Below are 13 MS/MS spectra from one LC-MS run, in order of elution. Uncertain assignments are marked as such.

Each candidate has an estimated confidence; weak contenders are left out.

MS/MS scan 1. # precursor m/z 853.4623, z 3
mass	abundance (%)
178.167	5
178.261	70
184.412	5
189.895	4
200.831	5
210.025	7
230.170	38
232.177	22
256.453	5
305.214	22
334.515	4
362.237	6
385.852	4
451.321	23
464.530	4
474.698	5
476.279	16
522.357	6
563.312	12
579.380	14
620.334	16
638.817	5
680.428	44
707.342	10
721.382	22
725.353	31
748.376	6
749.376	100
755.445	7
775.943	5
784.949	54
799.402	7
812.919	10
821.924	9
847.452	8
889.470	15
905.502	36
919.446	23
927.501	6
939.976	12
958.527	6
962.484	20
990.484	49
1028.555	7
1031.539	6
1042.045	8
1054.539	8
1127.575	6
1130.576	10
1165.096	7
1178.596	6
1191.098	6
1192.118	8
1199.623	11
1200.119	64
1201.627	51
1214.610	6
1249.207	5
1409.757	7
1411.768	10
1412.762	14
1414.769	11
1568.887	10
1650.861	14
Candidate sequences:
1. [TMTpro]-GNSGEP[Oxidation]GAP[Oxidation]GNK[TMTpro]GDTGAK[TMTpro] - more likely than not, 75%
Ions assigned: 305.214 is whole tag; 362.237 is b1+; 451.321 is y1+; 476.279 is b2+; 522.357 is y2+; 563.312 is b3+; 579.380 is y3+; 620.334 is b4+; 680.428 is y4+; 721.382 is a5+; 749.376 is b5+; 775.943 is y10-H2O++; 784.949 is y10++; 847.452 is prec-H2O+++; 889.470 is int(P[Oxidation]GNK[TMTpro]GD); 905.502 is y13++; 919.446 is b7+; 939.976 is b14++; 962.484 is a8+; 990.484 is b8+; 1042.045 is y16++; 1054.539 is b17++; 1568.887 is y10+

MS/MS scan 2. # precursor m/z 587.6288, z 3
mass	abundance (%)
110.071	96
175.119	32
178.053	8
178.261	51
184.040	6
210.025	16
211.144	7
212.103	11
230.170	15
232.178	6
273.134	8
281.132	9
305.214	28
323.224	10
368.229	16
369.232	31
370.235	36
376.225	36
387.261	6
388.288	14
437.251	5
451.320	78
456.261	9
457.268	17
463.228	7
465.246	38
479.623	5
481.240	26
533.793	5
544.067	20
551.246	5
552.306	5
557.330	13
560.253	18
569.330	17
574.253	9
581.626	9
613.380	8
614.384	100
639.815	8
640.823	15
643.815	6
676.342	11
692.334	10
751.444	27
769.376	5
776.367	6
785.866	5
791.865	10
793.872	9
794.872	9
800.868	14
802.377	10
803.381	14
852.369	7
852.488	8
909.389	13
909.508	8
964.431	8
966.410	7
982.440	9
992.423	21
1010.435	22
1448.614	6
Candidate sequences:
1. [TMTpro]-C[Carbamidomethyl]P[Oxidation]NC[Carbamidomethyl]GTHYK[TMTpro] - more likely than not, 75%
Ions assigned: 110.071 is imm(H); 305.214 is whole tag; 376.225 is y3++; 437.251 is a1+; 451.320 is y1+; 465.246 is b1+; 574.253 is b7++; 581.626 is prec-H2O+++; 614.384 is y2+; 639.815 is y8-H2O++; 692.334 is b3+; 751.444 is y3+; 852.369 is b4+; 852.488 is y4+; 909.389 is b5+; 909.508 is y5+; 982.440 is a6+; 992.423 is b6-H2O+; 1010.435 is b6+

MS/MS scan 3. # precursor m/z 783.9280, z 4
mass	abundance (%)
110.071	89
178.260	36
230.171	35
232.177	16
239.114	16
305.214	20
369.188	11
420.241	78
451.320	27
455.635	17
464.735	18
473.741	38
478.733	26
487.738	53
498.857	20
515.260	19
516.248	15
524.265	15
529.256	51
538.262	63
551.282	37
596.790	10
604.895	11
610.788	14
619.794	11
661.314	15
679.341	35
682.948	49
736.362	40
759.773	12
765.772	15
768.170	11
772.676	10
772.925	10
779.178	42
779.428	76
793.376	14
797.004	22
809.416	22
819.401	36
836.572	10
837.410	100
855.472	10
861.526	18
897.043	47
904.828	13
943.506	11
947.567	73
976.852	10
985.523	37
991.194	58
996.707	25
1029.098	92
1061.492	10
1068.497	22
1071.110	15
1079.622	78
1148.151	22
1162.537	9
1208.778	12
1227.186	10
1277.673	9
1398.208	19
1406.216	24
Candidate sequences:
1. [TMTpro]-DMQGTHTYTAELDRPDIK[TMTpro]K[TMTpro] selected as M+1 - almost certain, 99%
PTMs: a TMTpro tag on the N-terminus, a TMTpro tag on K18 and a TMTpro tag on K19; From protein: Nebulette (Nebl, Q0II04)
Ions assigned: 110.071 is imm(H); 239.114 is int(TH); 305.214 is whole tag; 369.188 is int(DRP); 420.241 is b1+; 451.320 is y1+; 455.635 is y6+++; 478.733 is b6-H2O++; 487.738 is b6++; 498.857 is y3++; 529.256 is b7-H2O++; 538.262 is b7++; 551.282 is b2+; 604.895 is y5++; 610.788 is b8-H2O++; 619.794 is b8++; 661.314 is b9-H2O++; 679.341 is b3+; 682.948 is y6++; 736.362 is b4+; 765.772 is y14+++; 779.178 is prec-H2O++++; 779.428 is prec-NH3++++; 797.004 is y8++; 809.416 is a5+; 819.401 is b5-H2O+; 837.410 is b5+; 861.526 is y9++; 897.043 is y10++; 904.828 is y18+++; 947.567 is y11++; 996.707 is y3+; 1029.098 is y12++; 1068.497 is b16++; 1071.110 is y13-NH3++; 1079.622 is y13++; 1148.151 is y14++; 1208.778 is y5+; 1227.186 is y16++

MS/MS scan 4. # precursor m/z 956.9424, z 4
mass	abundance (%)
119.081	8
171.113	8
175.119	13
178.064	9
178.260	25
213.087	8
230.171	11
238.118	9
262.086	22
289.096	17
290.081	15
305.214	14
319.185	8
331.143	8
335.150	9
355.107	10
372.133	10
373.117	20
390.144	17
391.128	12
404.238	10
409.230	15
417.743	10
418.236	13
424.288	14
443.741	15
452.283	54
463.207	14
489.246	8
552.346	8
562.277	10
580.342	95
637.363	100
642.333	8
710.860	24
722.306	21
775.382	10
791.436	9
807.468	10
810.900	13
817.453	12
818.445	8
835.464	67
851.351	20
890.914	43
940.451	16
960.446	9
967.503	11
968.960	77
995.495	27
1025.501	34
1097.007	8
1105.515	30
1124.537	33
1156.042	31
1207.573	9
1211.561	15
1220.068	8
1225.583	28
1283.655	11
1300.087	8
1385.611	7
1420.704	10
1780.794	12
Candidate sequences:
1. [TMTpro]-FQGPTC[Carbamidomethyl]ETC[Carbamidomethyl]QTC[Carbamidomethyl]LGVC[Carbamidomethyl]AEHK[TMTpro]EC[Carbamidomethyl]VQC[Carbamidomethyl]R selected as M+1 - almost certain, 99%
PTMs: a TMTpro tag on the N-terminus, carbamidomethylation on C6, carbamidomethylation on C9, carbamidomethylation on C12, carbamidomethylation on C16, a TMTpro tag on K20, carbamidomethylation on C22 and carbamidomethylation on C25; From protein: Integrin beta-1 (Itgb1, P09055)
Ions assigned: 171.113 is int(LG); 175.119 is y1+; 262.086 is int(TC[Carbamidomethyl]); 289.096 is int(C[Carbamidomethyl]Q); 290.081 is int(C[Carbamidomethyl]E); 305.214 is whole tag; 331.143 is int(C[Carbamidomethyl]LG); 335.150 is y2+; 372.133 is int(TC[Carbamidomethyl]Q-H2O); 373.117 is int(TC[Carbamidomethyl]E-H2O); 390.144 is int(TC[Carbamidomethyl]Q); 391.128 is int(TC[Carbamidomethyl]E); 424.288 is a1+; 452.283 is b1+; 463.207 is y3+; 552.346 is a2+; 562.277 is y4+; 580.342 is b2+; 637.363 is b3+; 642.333 is y7++; 710.860 is y8++; 722.306 is y5+; 775.382 is y9++; 807.468 is a5+; 810.900 is y10++; 817.453 is b5-H2O+; 818.445 is b5-NH3+; 835.464 is b5+; 851.351 is y6+; 890.914 is y11++; 940.451 is y12++; 960.446 is y13-NH3++; 967.503 is a6+; 968.960 is y13++; 995.495 is b6+; 1025.501 is y14++; 1097.007 is y15-NH3++; 1105.515 is y15++; 1124.537 is b7+; 1156.042 is y16++; 1207.573 is b8-H2O+; 1211.561 is y17-NH3++; 1220.068 is y17++; 1225.583 is b8+; 1283.655 is y7+; 1300.087 is y18++; 1385.611 is b9+; 1420.704 is y8+

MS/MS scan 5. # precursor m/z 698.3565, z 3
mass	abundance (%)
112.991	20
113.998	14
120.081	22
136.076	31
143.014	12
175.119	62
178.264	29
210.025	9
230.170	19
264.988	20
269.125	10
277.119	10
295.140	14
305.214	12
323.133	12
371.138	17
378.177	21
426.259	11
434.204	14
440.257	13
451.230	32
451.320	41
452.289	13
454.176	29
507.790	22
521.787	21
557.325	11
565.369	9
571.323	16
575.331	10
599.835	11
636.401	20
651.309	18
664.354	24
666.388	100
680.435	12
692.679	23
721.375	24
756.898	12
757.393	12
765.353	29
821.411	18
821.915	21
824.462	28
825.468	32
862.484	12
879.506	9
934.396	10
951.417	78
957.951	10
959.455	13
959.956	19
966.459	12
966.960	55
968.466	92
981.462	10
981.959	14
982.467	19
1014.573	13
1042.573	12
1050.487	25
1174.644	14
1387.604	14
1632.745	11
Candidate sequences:
1. [TMTpro]-RMISSYVGENAEFER selected as M+1 - almost certain, 99%
PTMs: a TMTpro tag on the N-terminus; From protein: Succinyl-CoA:3-ketoacid coenzyme A transferase 1, mitochondrial (Oxct1, Q9D0K2)
Ions assigned: 120.081 is imm(F); 136.076 is imm(Y); 175.119 is y1+; 305.214 is whole tag; 434.204 is y3-NH3+; 440.257 is b5++; 451.230 is y3+; 521.787 is b6++; 571.323 is b7++; 575.331 is b2-NH3+; 599.835 is b8++; 651.309 is y5+; 664.354 is b9++; 721.375 is b10++; 756.898 is b11++; 765.353 is y6+; 821.411 is b12++; 821.915 is b12++ isotope; 862.484 is b5-NH3+; 879.506 is b5+; 934.396 is y8-NH3+; 951.417 is y8+; 1014.573 is a6+; 1042.573 is b6+; 1050.487 is y9+; 1387.604 is y12+

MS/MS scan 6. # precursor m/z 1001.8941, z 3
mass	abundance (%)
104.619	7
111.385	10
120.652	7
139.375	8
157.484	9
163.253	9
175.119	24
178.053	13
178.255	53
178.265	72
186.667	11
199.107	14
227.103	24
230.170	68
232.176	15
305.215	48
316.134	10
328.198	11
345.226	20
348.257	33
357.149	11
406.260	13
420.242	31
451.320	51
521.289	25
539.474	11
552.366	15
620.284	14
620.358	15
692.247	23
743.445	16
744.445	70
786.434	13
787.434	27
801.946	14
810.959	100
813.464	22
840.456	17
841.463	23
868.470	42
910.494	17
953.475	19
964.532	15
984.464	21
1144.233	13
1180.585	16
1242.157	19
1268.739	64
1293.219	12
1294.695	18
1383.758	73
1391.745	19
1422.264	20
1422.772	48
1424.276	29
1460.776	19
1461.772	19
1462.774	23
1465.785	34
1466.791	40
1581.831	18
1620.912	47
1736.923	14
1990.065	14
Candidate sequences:
1. [TMTpro]-DTVTK[TMTpro]DN[Deamidated]GIRPSSLEQMAK[TMTpro] - more likely than not, 70%
Ions assigned: 305.215 is whole tag; 420.242 is b1+; 451.320 is y1+; 521.289 is b2+; 620.358 is b3+; 801.946 is y12-H2O++; 810.959 is y12++; 868.470 is y13++; 910.494 is y5+; 1268.739 is b6+; 1294.695 is y9+; 1383.758 is b7+; 1422.772 is b8-H2O+; 1620.912 is y12+

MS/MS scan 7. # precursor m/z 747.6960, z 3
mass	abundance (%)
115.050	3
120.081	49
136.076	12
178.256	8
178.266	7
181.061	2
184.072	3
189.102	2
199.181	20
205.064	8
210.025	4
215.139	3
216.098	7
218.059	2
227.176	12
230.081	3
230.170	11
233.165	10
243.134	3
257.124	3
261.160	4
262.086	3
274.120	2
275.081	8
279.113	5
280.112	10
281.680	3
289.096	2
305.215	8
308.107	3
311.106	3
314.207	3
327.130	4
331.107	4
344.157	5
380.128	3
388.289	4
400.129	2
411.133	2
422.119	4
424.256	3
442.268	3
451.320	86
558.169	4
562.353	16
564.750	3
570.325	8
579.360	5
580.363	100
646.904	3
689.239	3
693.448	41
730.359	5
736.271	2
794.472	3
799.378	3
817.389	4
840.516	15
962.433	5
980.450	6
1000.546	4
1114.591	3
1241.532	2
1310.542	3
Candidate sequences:
1. LLSQQC[Carbamidomethyl]SYM[Oxidation]GGC[Carbamidomethyl]FLEK[TMTpro] - almost certain, 99%
PTMs: carbamidomethylation on C6, oxidation on M9, carbamidomethylation on C12 and a TMTpro tag on K16; Error: +2.7 ppm; From protein: Sarcalumenin (Srl, Q7TQ48)
Ions assigned: 115.050 is int(GG); 120.081 is imm(F); 136.076 is imm(Y); 199.181 is a2+; 205.064 is int(M[Oxidation]G); 215.139 is int(LE-CO); 216.098 is int(SQ); 218.059 is int(GC[Carbamidomethyl]); 227.176 is b2+; 233.165 is int(FL-CO); 243.134 is int(LE); 257.124 is int(QQ); 261.160 is int(FL); 262.086 is int(M[Oxidation]GG); 275.081 is int(GGC[Carbamidomethyl]); 280.112 is int(C[Carbamidomethyl]F-CO); 281.680 is y2-H2O++; 289.096 is int(QC[Carbamidomethyl]); 305.215 is whole tag; 308.107 is int(C[Carbamidomethyl]F); 311.106 is int(YM[Oxidation]); 314.207 is b3+; 344.157 is int(SQQ); 411.133 is int(C[Carbamidomethyl]SY); 422.119 is int(M[Oxidation]GGC[Carbamidomethyl]); 424.256 is b4-H2O+; 442.268 is b4+; 451.320 is y1+; 558.169 is int(C[Carbamidomethyl]SYM[Oxidation]); 562.353 is y2-H2O+; 570.325 is b5+; 580.363 is y2+; 693.448 is y3+; 730.359 is b6+; 799.378 is b7-H2O+; 817.389 is b7+; 840.516 is y4+; 962.433 is b8-H2O+; 980.450 is b8+; 1000.546 is y5+; 1114.591 is y7+; 1241.532 is b11+

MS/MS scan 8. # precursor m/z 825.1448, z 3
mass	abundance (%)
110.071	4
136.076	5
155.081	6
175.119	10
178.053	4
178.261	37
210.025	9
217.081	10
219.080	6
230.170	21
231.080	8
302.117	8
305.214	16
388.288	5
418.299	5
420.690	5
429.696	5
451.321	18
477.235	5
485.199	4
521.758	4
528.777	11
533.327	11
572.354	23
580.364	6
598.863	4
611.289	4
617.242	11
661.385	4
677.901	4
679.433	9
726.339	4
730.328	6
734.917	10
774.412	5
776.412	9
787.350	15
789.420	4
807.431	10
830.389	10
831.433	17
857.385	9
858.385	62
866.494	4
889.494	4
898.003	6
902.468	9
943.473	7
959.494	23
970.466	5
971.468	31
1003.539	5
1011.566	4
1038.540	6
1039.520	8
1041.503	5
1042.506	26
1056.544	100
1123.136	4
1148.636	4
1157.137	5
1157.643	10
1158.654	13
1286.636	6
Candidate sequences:
1. [TMTpro]-LDQDINATK[TMTpro]ADVEK[TMTpro] selected as M+1 - almost certain, 98%
PTMs: a TMTpro tag on the N-terminus, a TMTpro tag on K9 and a TMTpro tag on K14; From protein: Cdc42-interacting protein 4 (Trip10, Q8CJ53)
Ions assigned: 305.214 is whole tag; 418.299 is b1+; 451.321 is y1+; 533.327 is b2+; 580.364 is y2+; 661.385 is b3+; 679.433 is y3+; 776.412 is b4+; 889.494 is b5+; 898.003 is y11-NH3++; 1003.539 is b6+

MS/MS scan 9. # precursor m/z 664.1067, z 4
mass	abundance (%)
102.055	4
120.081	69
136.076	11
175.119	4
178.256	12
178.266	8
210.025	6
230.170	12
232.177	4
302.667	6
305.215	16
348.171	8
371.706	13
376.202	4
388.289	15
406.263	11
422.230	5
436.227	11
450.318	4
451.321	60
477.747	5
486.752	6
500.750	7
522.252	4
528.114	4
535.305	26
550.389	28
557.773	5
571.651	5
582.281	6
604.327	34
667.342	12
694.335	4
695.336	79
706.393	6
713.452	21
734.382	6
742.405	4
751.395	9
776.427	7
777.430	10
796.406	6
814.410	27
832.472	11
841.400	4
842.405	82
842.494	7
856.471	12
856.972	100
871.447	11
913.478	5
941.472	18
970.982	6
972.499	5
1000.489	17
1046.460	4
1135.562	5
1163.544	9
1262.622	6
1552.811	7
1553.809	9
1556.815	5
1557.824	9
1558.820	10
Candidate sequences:
1. [TMTpro]-TEC[Carbamidomethyl]FVPD[Dehydrated]DK[TMTpro]EEYVK[TMTpro] - less likely, 35%
2. [TMTpro]-TEC[Carbamidomethyl]FVPDD[Dehydrated]K[TMTpro]EEYVK[TMTpro] - less likely, 35%
3. [TMTpro]-TEC[Carbamidomethyl]FVPDDK[TMTpro]E[Dehydrated]EYVK[TMTpro] - less likely, 20%
Same sequence; the site is what is uncertain.
From protein: Myosin-6 (Myh6, Q02566)
Ions assigned, taking the likeliest candidate: 102.055 is imm(E); 120.081 is imm(F); 136.076 is imm(Y); 305.215 is whole tag; 406.263 is b1+; 451.321 is y1+; 535.305 is b2+; 550.389 is y2+; 571.651 is y9+++; 667.342 is a3+; 695.336 is b3+; 713.452 is y3+; 742.405 is int(PD[Dehydrated]DK[TMTpro]); 814.410 is a4+; 842.405 is b4+; 842.494 is y4+; 856.972 is y9++; 871.447 is int(PD[Dehydrated]DK[TMTpro]E); 913.478 is a5+; 941.472 is b5+; 970.982 is b11++; 1000.489 is int(PD[Dehydrated]DK[TMTpro]EE)

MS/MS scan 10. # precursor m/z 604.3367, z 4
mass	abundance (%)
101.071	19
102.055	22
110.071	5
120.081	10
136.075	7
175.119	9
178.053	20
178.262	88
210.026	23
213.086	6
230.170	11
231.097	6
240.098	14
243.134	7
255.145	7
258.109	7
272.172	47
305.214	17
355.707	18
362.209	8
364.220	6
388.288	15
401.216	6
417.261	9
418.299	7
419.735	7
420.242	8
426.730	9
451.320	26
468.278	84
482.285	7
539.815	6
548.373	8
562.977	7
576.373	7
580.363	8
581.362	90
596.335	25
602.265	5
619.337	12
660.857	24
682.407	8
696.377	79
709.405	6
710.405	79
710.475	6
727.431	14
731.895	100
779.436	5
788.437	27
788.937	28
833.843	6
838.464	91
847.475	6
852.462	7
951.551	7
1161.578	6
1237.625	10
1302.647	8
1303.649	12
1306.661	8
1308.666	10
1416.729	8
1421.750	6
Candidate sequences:
1. [TMTpro]-YLEQLAAETQEK[TMTpro]EPR selected as M+1 - almost certain, 99%
PTMs: a TMTpro tag on the N-terminus and a TMTpro tag on K12; From protein: FH1/FH2 domain-containing protein 3 (Fhod3, Q76LL6)
Ions assigned: 101.071 is imm(Q); 102.055 is imm(E); 136.075 is imm(Y); 175.119 is y1+; 213.086 is int(ET-H2O); 231.097 is int(ET); 240.098 is int(EQ-H2O); 243.134 is int(LE); 255.145 is y2-NH3+; 258.109 is int(EQ); 272.172 is y2+; 305.214 is whole tag; 401.216 is y3+; 417.261 is y4++; 468.278 is b1+; 581.362 is b2+; 596.335 is y7++; 660.857 is y8++; 682.407 is a3+; 696.377 is y9++; 710.405 is b3+; 731.895 is y10++; 779.436 is y11-H2O++; 788.437 is y11++; 788.937 is y11++ isotope; 838.464 is b4+; 852.462 is y12++; 951.551 is b5+

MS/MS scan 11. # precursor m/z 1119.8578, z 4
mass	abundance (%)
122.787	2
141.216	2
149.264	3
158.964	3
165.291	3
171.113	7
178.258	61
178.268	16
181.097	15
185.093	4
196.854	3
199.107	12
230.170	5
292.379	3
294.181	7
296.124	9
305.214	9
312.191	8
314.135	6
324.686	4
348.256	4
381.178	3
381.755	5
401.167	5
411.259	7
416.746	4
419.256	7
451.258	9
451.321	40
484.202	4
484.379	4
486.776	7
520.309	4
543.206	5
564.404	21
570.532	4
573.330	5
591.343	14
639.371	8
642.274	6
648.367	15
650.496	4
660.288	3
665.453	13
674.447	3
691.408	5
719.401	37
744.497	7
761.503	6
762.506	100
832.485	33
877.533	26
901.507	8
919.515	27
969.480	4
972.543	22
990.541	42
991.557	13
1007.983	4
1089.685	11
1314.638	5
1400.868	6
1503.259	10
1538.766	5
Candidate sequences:
1. [TMTpro]-NTAGAISAPSESTGTIIC[Carbamidomethyl]K[TMTpro]DEYEAPTIVLDPTIK[TMTpro] selected as M+1 - highly likely, 90%
PTMs: a TMTpro tag on the N-terminus, carbamidomethylation on C18, a TMTpro tag on K19 and a TMTpro tag on K34; From protein: Titin (Ttn, A2ASS6)
Ions assigned: 171.113 is int(PT-CO); 181.097 is int(PT-H2O); 185.093 is int(PS); 199.107 is int(PT); 294.181 is int(PTI-H2O); 296.124 is int(PSE-H2O); 305.214 is whole tag; 312.191 is int(PTI); 314.135 is int(PSE); 381.755 is y4++; 401.167 is int(PSES); 411.259 is int(PTIV); 419.256 is b1+; 451.321 is y1+; 520.309 is b2+; 564.404 is y2+; 573.330 is b3-H2O+; 591.343 is b3+; 639.371 is int(PTIVLD); 648.367 is b4+; 665.453 is y3+; 691.408 is a5+; 719.401 is b5+; 744.497 is y4-H2O+; 762.506 is y4+; 832.485 is b6+; 877.533 is y5+; 901.507 is b7-H2O+; 919.515 is b7+; 972.543 is b8-H2O+; 1089.685 is y7+; 1400.868 is y10+

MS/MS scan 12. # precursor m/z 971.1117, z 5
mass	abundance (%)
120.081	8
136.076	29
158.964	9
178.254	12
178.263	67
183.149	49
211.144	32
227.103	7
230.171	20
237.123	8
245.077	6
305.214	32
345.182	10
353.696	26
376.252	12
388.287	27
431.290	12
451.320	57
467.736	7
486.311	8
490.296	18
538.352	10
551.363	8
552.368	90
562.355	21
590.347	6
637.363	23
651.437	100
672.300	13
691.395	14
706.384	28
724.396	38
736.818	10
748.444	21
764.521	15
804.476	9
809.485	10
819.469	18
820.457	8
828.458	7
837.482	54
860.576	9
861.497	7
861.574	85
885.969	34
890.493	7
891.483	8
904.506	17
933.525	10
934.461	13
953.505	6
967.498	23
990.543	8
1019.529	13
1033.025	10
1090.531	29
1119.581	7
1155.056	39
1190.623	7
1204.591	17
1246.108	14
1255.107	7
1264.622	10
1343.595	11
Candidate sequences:
1. [TMTpro]-ANFSLPEK[TMTpro]C[Carbamidomethyl]DYMDEVTYGELEK[TMTpro]EEAQPIVTK[TMTpro] selected as M+1 - highly likely, 95%
2. [TMTpro]-ANFSLPEK[TMTpro]C[Carbamidomethyl]DYMDEVTYGELEK[TMTpro]EEAQ[Deamidated]PIVTK[TMTpro] - less likely, 5%
The 1 Da shift has two readings: isotope or deamidation.
PTMs: a TMTpro tag on the N-terminus, a TMTpro tag on K8, carbamidomethylation on C9, a TMTpro tag on K22 and a TMTpro tag on K31; From protein: Heterogeneous nuclear ribonucleoprotein U-like protein 2 (Hnrnpul2, Q00PI9)
Ions assigned, taking the likeliest candidate: 120.081 is imm(F); 136.076 is imm(Y); 183.149 is int(LP-CO); 211.144 is int(LP); 227.103 is int(PE); 245.077 is int(DE); 305.214 is whole tag; 376.252 is b1+; 431.290 is y5++; 451.320 is y1+; 486.311 is y6-H2O++; 490.296 is b2+; 552.368 is y2+; 562.355 is int(EK[TMTpro]); 637.363 is b3+; 651.437 is y3+; 691.395 is int(EK[TMTpro]E); 706.384 is b4-H2O+; 724.396 is b4+; 748.444 is b8++; 764.521 is y4+; 804.476 is int(ELEK[TMTpro]); 809.485 is a5+; 819.469 is b5-H2O+; 820.457 is b5-NH3+; 828.458 is b9++; 837.482 is b5+; 861.574 is y5+; 885.969 is b10++; 934.461 is int(PEK[TMTpro]C[Carbamidomethyl]D); 967.498 is b11++; 1033.025 is b12++; 1090.531 is b13++; 1155.056 is b14++; 1204.591 is b15++; 1246.108 is b16-H2O++; 1255.107 is b16++

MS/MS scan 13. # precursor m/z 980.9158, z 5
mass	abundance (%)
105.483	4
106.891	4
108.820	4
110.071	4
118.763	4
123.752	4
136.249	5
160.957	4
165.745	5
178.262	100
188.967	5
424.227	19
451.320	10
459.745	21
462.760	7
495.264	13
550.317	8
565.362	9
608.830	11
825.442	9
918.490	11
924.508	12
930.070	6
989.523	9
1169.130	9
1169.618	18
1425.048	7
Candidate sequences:
1. [TMTpro]-GSTPEAAAQVVQWVSFADSDIVPPASTWVFPTLGIMHHNK[TMTpro] selected as M+1 - about even, 55%
Ions assigned: 110.071 is imm(H); 451.320 is y1+; 550.317 is b3+; 565.362 is y2+; 918.490 is b7+; 989.523 is b8+; 1169.130 is y18++

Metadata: Sample organism: Mus musculus. Recorded for this sample: material: heart. The protease here was trypsin. The instrument was Orbitrap Fusion Lumos, and the fragmentation method was HCD.